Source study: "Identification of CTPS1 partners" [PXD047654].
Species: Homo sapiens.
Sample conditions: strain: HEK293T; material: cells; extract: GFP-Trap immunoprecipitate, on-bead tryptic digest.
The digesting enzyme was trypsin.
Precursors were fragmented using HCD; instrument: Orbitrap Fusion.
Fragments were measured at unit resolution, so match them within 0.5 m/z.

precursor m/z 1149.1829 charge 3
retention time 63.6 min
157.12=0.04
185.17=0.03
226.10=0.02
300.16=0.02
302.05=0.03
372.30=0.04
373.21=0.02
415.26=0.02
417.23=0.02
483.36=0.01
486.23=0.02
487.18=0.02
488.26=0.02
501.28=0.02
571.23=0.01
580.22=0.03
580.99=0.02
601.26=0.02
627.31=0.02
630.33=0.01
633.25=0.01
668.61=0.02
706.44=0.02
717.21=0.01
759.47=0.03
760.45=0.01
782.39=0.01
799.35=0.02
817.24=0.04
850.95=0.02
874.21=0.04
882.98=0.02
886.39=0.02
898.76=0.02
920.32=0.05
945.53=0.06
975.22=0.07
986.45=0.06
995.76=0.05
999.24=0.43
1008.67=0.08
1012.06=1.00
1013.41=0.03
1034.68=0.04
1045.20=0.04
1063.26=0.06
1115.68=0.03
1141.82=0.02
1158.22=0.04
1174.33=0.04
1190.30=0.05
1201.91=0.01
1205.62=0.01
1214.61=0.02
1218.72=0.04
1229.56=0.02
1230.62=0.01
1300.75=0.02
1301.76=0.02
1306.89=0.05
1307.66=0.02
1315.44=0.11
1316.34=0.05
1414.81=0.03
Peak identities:
* 372.30 = y3
* 501.28 = y4
* 759.47 = y6
* 945.53 = y7
* 1115.68 = y9
* 1229.56 = y10
* 1315.44 = y23^2+
* 185.17 = b2
* 817.24 = b8
* 1045.20 = b10
* 1174.33 = b11
* 157.12 = a2
* 886.39 = a9
* 760.45 = y6 isotope
* 1230.62 = y10 isotope
Call: LADDADDTPMEESALQNTNNANGIWEEEPKK (prob. 0.99)
Mods: none
Molecular formula: C143H221N39O58S
Error: +0.2 ppm
Intensity explained: 16%
Bond coverage: 10 of 30
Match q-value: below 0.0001
Protein match: DNA-directed RNA polymerase I subunit RPA43 (POLR1F, Q3B726)
Precursor neutral mass: 3444.527 Da
Residues the ladder does not order: L1-A2, D3-T8, P9-M10, E12-A21, G23-I24, P29-K31